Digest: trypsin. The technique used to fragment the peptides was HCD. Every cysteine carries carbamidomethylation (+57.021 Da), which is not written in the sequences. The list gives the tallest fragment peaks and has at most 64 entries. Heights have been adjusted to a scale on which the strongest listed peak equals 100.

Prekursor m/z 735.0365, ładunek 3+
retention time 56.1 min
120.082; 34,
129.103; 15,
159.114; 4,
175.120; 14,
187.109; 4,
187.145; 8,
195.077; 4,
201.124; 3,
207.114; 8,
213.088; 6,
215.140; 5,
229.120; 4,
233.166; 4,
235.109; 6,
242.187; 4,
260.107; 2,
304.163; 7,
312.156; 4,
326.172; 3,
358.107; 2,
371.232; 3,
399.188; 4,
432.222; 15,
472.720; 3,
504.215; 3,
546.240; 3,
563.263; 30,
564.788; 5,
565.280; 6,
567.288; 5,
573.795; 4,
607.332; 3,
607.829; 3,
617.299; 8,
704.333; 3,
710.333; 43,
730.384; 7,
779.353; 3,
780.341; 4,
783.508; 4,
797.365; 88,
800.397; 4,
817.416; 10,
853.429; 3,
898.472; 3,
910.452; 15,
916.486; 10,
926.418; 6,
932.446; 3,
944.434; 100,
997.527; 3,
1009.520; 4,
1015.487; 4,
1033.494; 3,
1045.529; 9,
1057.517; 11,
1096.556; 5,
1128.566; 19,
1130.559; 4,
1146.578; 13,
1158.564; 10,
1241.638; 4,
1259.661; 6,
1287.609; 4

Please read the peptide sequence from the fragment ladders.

The precursor's neutral mass is 2202.088 Da, given m/z 735.0365 and charge 3+.

y fragments, read from the C-terminus, starting with one water and one proton (19.018):
y1 175.120: +156.102 = R
y2 304.163: +129.043 = E
y3 432.222: +128.059 = Q
y4 563.263: +131.041 = M
y5 710.333: +147.070 = F
y6 797.365: +87.032 = S
y7 944.434: +147.069 = F
y8 1057.517: +113.083 = L/I
y9 1158.564: +101.047 = T
y10 1287.609: +129.045 = E
Difference between MH+ and the last y ion: 915.49 = a gap that this step does not resolve

b-ion ladder, read starting at the N-terminus, from a single proton (1.007):
b2 242.187: +241.180 = a gap that fits K + L/I (order open)
b3 371.232: +129.045 = E
b5 617.299: +246.067 = a gap that fits D + M (order open)
b6 730.384: +113.085 = L/I
b7 817.416: +87.032 = S
b8 916.486: +99.070 = V
b9 1045.529: +129.043 = E
b10 1146.578: +101.049 = T
b11 1259.661: +113.083 = L/I

The steps fix [gap 241.180]E[gap 246.067]LSVETLFSFMQER, where a mass stands for residues that they leave open. Any L could be I.

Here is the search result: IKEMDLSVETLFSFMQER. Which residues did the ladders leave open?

The gap of 241.180 is IK, calculated 241.179.
The gap of 246.067 is MD, calculated 246.067.
Peptide mass: 2202.070 Da (calculated).

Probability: 0.95
Labelled peaks: y7 944.434, y6 797.365, y5 710.333, immonium F 120.082, y4 563.263, b10-H2O 1128.566, y3 432.222, y1 175.120, b10 1146.578, y8 1057.517, y9 1158.564, b8 916.486, b7 817.416, b9 1045.529, internal FS-CO 207.114, internal TL-CO 187.145, b5 617.299, y2 304.163, b6 730.384, b10-NH3^2 565.280, y7-H2O 926.418, internal FS 235.109, b11 1259.661, b10-H2O^2 564.788, internal TL 215.140, internal SV-CO 159.114, y10 1287.609, b2 242.187, b10^2 573.795, y6^2 399.188, internal DL 229.120, y6-NH3 780.341, b7-NH3 800.397, internal SV 187.109, internal LS 201.124, b8-H2O 898.472, y7^2 472.720, y6-H2O 779.353, b3 371.232, y4-NH3 546.240, internal KEMD 504.215, internal MQ 260.107